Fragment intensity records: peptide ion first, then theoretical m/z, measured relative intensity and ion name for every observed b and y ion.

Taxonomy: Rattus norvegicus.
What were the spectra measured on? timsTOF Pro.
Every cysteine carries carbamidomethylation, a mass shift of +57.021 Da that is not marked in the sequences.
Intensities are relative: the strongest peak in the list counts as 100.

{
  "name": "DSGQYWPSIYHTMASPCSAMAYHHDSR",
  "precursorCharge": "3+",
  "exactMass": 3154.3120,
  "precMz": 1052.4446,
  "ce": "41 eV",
  "mz_array": [508.722, 551.210, 651.296, 716.298, 737.289, 834.342, 1070.449, 1161.496, 1210.022, 1303.062, 1384.594],
  "intensity_array": [100, 65, 13, 66, 84, 64, 49, 12, 73, 58, 54],
  "label": ["y8²⁺", "b5", "y5", "y12²⁺", "b6", "b7", "b19²⁺", "y20²⁺", "y21²⁺", "y22²⁺", "y23²⁺"]
}

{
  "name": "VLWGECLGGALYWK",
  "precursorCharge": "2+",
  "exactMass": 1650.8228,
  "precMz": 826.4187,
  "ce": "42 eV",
  "mz_array": [333.192, 496.255, 585.303, 609.340, 680.377, 737.398, 745.334, 794.420, 907.504, 972.461, 1067.534, 1156.582, 1253.598, 1439.678, 1552.762],
  "intensity_array": [92, 31, 27, 32, 85, 20, 38, 100, 18, 47, 23, 23, 20, 41, 38],
  "label": ["y2", "y3", "b5", "y4", "y5", "y6", "b6", "y7", "y8", "b9", "y9", "b11", "y11", "y12", "y13"]
}

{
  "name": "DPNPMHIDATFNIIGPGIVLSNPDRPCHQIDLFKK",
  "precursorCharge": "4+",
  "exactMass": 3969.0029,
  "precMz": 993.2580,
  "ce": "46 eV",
  "mz_array": [213.087, 643.340, 677.298, 790.382, 1034.044, 1092.478, 1119.097, 1167.623, 1188.619, 1196.134, 1252.676, 1353.589],
  "intensity_array": [82, 98, 93, 30, 46, 31, 100, 61, 76, 54, 97, 30],
  "label": ["b2", "y10²⁺", "b12²⁺", "b14²⁺", "y17²⁺", "b10", "y19²⁺", "y20²⁺", "y9", "y21²⁺", "y22²⁺", "b12"]
}

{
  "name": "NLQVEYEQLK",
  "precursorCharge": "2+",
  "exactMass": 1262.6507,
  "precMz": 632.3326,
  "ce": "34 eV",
  "mz_array": [228.134, 356.193, 455.261, 517.298, 680.361, 747.367, 809.404, 908.472, 1036.531],
  "intensity_array": [56, 43, 51, 69, 60, 23, 60, 59, 100],
  "label": ["b2", "b3", "b4", "y4", "y5", "b6", "y6", "y7", "y8"]
}

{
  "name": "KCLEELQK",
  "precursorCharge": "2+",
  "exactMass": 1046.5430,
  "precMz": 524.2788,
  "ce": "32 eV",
  "mz_array": [275.171, 289.133, 388.255, 517.298, 531.260, 646.341, 660.302, 759.425, 773.386, 901.445, 919.455],
  "intensity_array": [96, 63, 45, 61, 51, 75, 56, 91, 100, 30, 76],
  "label": ["y2", "b2", "y3", "y4", "b4", "y5", "b5", "y6", "b6", "b7", "y7"]
}

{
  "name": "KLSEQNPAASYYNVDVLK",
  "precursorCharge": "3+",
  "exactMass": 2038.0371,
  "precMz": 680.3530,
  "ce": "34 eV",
  "mz_array": [434.730, 507.269, 573.361, 586.320, 687.404, 700.362, 850.467, 939.489, 1013.530, 1100.562, 1171.599],
  "intensity_array": [78, 80, 84, 64, 57, 100, 48, 41, 19, 36, 32],
  "label": ["b8²⁺", "y8²⁺", "y5", "b5", "y6", "b6", "y7", "b9", "y8", "y9", "y10"]
}

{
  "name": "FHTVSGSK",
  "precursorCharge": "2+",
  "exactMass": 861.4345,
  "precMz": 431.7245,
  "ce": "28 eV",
  "mz_array": [234.145, 285.135, 291.166, 378.198, 386.182, 477.267, 485.251, 572.283, 578.314, 629.304, 715.373, 716.336],
  "intensity_array": [13, 55, 8, 30, 23, 19, 3, 7, 100, 16, 43, 5],
  "label": ["y2", "b2", "y3", "y4", "b3", "y5", "b4", "b5", "y6", "b6", "y7", "b7"]
}

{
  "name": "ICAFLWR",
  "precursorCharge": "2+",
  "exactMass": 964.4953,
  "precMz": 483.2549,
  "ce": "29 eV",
  "mz_array": [274.122, 345.159, 361.198, 474.282, 621.351, 692.388, 852.419],
  "intensity_array": [40, 37, 22, 79, 41, 100, 67],
  "label": ["b2", "b3", "y2", "y3", "y4", "y5", "y6"]
}

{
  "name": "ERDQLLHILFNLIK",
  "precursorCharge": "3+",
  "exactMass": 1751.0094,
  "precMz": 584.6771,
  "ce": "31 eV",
  "mz_array": [373.281, 446.735, 487.324, 499.313, 503.277, 529.237, 559.819, 633.354, 642.321, 690.375, 746.917, 747.476, 755.405, 803.459, 860.560, 892.464, 997.619],
  "intensity_array": [47, 21, 11, 79, 48, 41, 39, 44, 17, 17, 37, 18, 100, 40, 40, 19, 27],
  "label": ["y3", "b7²⁺", "y4", "y8²⁺", "b8²⁺", "b4", "b9²⁺", "b10²⁺", "b5", "b11²⁺", "b12²⁺", "y6", "b6", "b13²⁺", "y7", "b7", "y8"]
}